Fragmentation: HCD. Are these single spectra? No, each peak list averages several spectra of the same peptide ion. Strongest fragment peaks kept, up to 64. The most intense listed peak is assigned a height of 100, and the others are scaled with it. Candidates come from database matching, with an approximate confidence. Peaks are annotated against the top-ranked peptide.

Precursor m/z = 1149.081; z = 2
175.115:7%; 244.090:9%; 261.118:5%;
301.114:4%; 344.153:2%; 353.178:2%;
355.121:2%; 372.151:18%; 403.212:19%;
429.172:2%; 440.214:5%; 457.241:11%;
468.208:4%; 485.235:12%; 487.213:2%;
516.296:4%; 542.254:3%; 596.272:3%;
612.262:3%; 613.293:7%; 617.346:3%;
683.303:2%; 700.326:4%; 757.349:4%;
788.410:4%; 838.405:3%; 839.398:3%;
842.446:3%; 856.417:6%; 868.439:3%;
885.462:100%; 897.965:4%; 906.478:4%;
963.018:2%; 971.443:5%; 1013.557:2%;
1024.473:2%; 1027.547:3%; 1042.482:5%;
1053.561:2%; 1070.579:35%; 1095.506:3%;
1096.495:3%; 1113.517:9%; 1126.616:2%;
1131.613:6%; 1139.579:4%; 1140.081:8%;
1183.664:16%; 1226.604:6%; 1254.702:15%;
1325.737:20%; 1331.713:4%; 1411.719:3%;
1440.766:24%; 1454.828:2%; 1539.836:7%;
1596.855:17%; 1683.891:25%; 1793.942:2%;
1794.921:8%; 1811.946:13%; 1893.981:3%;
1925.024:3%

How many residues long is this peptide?
The peptide is 22 residues long.

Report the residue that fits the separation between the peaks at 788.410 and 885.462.
A residue mass of 97.053, that of proline (P), matches the observed gap of 97.052.

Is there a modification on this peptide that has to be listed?
Yes, the peptide bears carboxymethylation on K14.

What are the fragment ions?
- 244.09: b3
- 301.11: int(GDQ)
- 344.15: a4
- 355.12: b4-NH3
- 372.15: b4
- 403.21: y3
- 457.24: a5
- 468.21: b5-NH3
- 485.24: b5
- 516.30: y4
- 596.27: b6-NH3
- 613.29: b6
- 617.35: y5
- 683.30: b7-NH3
- 700.33: b7
- 757.35: b8
- 788.41: y7
- 838.41: b9-H2O
- 839.40: b9-NH3
- 856.42: b9
- 868.44: y8-NH3
- 885.46: y8
- 897.97: y17-H2O^2
- 971.44: b10
- 1024.47: b11-H2O
- 1027.55: y19^2
- 1042.48: b11
- 1053.56: y9-H2O
- 1095.51: b12-H2O
- 1096.50: b12-NH3
- 1113.52: b12
- 1140.08: parent-H2O^2
- 1226.60: b13
- 1794.92: y17-H2O

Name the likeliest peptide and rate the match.
#1 AGDQIQSGVDAAIK(cm)PGNTLPMR 0.99

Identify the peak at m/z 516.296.
m/z 516.296 is due to y4, that is, the last 4 residues (LPMR), charge 1+.

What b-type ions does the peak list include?
b3, b4, b5, b6, b7, b8, b9, b10, b11, b12 and b13.